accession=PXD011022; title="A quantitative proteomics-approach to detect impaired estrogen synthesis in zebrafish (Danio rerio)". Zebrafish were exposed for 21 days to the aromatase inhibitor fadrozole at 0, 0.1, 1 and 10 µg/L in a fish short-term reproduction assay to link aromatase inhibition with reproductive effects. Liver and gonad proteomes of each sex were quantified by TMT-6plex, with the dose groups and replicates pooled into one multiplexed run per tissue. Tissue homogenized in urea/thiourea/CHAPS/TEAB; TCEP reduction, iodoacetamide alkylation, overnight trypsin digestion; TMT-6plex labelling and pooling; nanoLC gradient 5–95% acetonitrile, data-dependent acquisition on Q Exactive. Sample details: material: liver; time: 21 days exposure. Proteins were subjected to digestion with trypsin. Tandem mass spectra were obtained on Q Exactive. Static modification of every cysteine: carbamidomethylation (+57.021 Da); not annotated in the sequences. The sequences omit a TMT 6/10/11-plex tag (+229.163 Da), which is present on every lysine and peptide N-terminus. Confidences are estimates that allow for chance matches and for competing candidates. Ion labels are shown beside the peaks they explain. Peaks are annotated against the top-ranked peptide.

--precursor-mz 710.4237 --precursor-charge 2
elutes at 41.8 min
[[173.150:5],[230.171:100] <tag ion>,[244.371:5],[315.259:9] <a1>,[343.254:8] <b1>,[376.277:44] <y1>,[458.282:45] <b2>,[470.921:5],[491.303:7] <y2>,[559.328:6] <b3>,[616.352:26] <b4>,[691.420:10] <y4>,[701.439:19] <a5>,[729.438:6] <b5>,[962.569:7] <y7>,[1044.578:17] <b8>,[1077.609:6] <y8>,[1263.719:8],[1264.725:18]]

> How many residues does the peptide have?
Its length is 9 residues.

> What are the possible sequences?
LDTGISLDK (high, 99%)

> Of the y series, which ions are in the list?
y1, y2, y4, y7 and y8.